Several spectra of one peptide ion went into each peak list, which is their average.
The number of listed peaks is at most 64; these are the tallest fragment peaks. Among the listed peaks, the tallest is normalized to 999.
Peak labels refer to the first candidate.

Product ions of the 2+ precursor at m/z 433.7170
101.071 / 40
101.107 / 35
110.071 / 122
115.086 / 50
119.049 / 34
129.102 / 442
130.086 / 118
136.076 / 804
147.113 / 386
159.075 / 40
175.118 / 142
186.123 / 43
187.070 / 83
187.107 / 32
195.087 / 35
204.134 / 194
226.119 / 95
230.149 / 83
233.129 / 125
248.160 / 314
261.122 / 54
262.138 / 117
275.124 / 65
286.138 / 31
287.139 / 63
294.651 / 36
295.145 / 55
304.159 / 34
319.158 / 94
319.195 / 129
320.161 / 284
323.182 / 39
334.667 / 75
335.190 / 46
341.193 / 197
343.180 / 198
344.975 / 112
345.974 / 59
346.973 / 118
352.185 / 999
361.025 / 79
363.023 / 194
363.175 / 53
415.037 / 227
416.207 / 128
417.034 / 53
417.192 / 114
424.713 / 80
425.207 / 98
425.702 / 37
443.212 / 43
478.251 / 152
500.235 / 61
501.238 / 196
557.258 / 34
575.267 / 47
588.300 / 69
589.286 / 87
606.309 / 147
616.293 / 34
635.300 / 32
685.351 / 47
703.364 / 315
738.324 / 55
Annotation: 147.113: y1, 204.134: y2, 341.193: y3, 478.251: y4, 606.309: y5, 703.364: y6, 352.185: y6(2+), 261.122: b2, 129.102: y1-18, 130.086: y1-17, 186.123: y2-18, 187.107: y2-17, 323.182: y3-18, 589.286: y5-17, 295.145: y5-17(2+), 233.129: a2, 424.713: precursor-18(2+), 425.207: precursor-17(2+), 195.087: int(HG), 226.119: int(PQ), 275.124: int(HH), 363.175: int(PQH), 500.235: int(PQHH), 557.258: int(PQHHG), 101.071: Q immonium, 101.107: K immonium, 110.071: H immonium, 136.076: Y immonium, 425.702: precursor-17(2+) isotope
Best candidate: YPQHHGK
Probability correct: 0.99
Modified residues: none | Molecular formula: C39H55N13O10 | Calculated monoisotopic mass: 865.4195 Da | From protein: Trehalose-6-phosphate synthase (otsA, P31677) | Species: Escherichia coli | Residues the ladder does not order: none

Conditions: The sample comes from Escherichia coli. Fragmentation was carried out by HCD.